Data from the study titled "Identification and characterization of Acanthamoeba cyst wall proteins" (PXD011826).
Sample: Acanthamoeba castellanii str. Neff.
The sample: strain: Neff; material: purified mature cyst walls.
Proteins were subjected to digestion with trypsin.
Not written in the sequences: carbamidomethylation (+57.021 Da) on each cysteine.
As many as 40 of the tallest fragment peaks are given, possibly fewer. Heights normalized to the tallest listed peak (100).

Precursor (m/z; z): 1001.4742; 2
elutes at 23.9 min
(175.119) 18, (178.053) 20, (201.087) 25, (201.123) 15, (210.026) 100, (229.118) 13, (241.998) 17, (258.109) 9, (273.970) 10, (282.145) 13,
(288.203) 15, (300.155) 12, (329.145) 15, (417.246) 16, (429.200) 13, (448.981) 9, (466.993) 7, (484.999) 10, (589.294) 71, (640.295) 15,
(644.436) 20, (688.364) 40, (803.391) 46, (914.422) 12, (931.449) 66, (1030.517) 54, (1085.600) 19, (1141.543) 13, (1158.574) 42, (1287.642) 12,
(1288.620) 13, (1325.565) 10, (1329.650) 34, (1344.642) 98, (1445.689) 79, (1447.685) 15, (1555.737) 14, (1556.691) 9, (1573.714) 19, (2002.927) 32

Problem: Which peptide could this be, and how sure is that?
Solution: EVAEQTGEQVQDVGDELR (99%)

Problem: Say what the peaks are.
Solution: 175.12 [y1+], 201.09 [int(AE)], 201.12 [a2+], 229.12 [b2+], 258.11 [int(EQ)], 282.15 [b3-H2O+], 288.20 [y2+], 300.16 [b3+], 329.15 [int(AEQ)], 417.25 [y3+], 429.20 [b4+], 589.29 [y5+], 640.30 [b6-H2O+], 688.36 [y6+], 803.39 [y7+], 914.42 [y8-NH3+], 931.45 [y8+], 1030.52 [y9+], 1141.54 [y10-NH3+], 1158.57 [y10+], 1344.64 [y12+], 1445.69 [y13+], 1555.74 [y14-H2O+]

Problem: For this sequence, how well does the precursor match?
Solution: Using the theoretical m/z of 1001.4716, one obtains an error of +2.6 ppm.

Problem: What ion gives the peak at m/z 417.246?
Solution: Assignment for m/z 417.246: y3+, i.e. the last 3 residues (ELR), charge 1+.